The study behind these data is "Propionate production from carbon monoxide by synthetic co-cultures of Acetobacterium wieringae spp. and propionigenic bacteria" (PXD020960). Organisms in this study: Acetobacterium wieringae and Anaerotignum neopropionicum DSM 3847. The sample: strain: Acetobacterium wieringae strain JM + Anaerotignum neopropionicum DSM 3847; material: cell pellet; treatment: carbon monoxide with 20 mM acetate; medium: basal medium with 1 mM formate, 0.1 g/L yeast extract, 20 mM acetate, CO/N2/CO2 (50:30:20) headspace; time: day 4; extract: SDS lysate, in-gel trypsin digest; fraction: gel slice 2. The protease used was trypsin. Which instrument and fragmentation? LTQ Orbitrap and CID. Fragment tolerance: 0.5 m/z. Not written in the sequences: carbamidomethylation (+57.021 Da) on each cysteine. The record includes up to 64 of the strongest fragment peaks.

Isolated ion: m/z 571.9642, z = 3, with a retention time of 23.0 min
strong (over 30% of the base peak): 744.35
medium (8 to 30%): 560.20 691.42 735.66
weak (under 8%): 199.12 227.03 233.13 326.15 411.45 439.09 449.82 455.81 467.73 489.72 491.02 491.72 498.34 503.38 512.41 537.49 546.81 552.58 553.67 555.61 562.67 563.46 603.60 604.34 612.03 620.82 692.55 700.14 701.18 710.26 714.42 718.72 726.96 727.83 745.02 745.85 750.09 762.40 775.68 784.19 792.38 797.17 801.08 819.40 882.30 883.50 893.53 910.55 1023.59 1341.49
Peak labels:
  604.34 y(5)
  691.42 y(6)
  744.35 y(14)^2+
  801.08 y(15)^2+
  227.03 b(2)
  512.41 b(10)^2+
  439.09 b(8)-18^2+
  503.38 b(10)-18^2+
  199.12 a(2)
  735.66 y(14)-18^2+ or y(14)-17^2+
  692.55 y(6) M+1
First choice: LISCHLGNGASLCAIK
ID confidence: near certain
Modified residues: only the fixed ones
Chemical formula: C72H124N22O22S2
Calculated mass: 1712.8702 Da
Precursor error: +0.3 ppm
Matched intensity: 64%
Backbone bonds with an ion: 4 of 15
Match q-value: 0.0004
Source protein: Acetate kinase (ackA, A0ABY6HA57)
Location: 204-219